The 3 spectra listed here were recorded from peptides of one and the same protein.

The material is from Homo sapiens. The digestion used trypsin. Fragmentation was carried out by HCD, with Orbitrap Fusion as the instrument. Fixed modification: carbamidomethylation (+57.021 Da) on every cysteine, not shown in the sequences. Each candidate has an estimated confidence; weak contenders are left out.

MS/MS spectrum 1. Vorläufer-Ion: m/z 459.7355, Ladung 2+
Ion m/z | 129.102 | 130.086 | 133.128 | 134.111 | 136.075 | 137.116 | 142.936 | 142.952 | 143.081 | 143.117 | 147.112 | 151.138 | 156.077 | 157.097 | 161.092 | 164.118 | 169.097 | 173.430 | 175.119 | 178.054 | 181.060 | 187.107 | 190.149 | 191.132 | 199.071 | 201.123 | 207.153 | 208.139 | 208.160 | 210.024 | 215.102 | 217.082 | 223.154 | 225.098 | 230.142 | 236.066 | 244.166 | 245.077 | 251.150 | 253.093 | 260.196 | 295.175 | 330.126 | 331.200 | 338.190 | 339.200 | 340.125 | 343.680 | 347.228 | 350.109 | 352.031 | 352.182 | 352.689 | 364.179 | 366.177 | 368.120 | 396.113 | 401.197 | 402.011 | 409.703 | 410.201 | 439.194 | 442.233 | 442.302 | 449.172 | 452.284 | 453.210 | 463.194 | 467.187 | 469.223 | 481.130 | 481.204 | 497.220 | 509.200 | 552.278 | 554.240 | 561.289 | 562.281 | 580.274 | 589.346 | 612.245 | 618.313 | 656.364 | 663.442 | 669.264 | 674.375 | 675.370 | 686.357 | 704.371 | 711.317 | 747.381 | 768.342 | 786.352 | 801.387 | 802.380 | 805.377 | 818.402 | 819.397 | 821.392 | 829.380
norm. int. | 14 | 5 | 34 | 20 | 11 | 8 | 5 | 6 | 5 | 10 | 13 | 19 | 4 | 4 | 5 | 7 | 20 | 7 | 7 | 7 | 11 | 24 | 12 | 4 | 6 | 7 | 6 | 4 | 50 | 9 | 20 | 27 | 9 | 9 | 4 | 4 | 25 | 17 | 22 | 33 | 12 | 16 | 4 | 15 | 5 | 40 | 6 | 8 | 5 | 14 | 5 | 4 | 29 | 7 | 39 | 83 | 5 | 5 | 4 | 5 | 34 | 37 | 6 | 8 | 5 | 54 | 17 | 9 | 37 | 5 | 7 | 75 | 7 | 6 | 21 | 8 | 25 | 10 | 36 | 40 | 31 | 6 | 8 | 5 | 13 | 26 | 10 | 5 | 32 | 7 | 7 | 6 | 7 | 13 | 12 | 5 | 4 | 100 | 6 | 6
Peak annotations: 151.138 y1; 208.160 y2; 339.200 y3; 452.284 y4; 589.346 y5; 295.175 y5^2; 704.371 y6; 352.689 y6^2; 819.397 y7; 410.201 y7^2; 215.102 b2; 330.126 b3; 467.187 b4; 580.274 b5; 711.317 b6; 768.342 b7; 133.128 y1-18; 134.111 y1-17; 190.149 y2-18; 191.132 y2-17; 686.357 y6-18; 343.680 y6-18^2; 801.387 y7-18; 401.197 y7-18^2; 449.172 b4-18; 187.107 a2; 439.194 a4; 552.278 a5; 366.177 int(DHL); 368.120 int(DDH); 481.204 int(DDHL); 497.220 int(DHLM)
Proposed peptide: VDDHLMGK[Label:2H(4)]
Reliability: very high, 99%

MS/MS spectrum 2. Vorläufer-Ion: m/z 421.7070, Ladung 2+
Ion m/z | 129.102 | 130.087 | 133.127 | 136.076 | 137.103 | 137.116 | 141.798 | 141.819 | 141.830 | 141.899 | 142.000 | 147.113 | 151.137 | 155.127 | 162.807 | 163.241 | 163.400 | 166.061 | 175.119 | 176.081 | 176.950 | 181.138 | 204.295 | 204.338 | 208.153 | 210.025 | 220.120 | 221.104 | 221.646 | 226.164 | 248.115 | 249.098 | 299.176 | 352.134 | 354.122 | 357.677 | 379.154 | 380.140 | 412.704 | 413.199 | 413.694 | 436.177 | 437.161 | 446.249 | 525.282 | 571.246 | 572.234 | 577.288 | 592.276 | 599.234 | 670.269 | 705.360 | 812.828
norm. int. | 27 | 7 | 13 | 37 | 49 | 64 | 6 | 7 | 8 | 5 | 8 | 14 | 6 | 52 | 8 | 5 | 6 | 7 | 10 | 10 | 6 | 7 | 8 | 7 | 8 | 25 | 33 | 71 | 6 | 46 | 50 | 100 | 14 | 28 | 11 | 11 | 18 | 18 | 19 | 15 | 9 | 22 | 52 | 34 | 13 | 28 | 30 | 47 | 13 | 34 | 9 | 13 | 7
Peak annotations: 155.127 y1; 226.164 y2; 446.249 y4; 577.288 y5; 357.677 y6^2; 137.116 y1-18; 208.153 y2-18; 248.115 b2-18; 249.098 b2-17; 379.154 b3-18; 380.140 b3-17; 436.177 b4-18; 437.161 b4-17; 599.234 b5-18; 412.704 precursor-18^2; 352.134 int(MGY); 136.076 imm. Y
Proposed peptide: QHMGYAK[Label:13C(6)15N(2)]
Reliability: very high, 99%

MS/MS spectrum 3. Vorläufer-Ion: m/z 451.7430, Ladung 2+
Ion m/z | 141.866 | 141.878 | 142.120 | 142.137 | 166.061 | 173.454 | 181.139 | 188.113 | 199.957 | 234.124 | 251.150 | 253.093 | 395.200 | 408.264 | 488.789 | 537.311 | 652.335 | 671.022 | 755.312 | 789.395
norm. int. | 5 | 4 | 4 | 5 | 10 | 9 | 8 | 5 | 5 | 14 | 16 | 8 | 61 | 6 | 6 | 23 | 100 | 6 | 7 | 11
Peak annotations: 181.139 y1; 408.264 y3; 537.311 y4; 652.335 y5; 789.395 y6; 395.200 y6^2; 251.150 b2; 253.093 int(HD)
Proposed peptide: IHDENLR[Label:13C(6)]
Reliability: very high, 99%

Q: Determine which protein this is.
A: Luc7-like protein 3 (LUC7L3, O95232).

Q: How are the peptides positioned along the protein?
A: IHDENLR (61-67), VDDHLMGK (208-215), QHMGYAK (216-222).

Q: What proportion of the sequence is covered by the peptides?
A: 5% of the protein: 22 of 432 residues.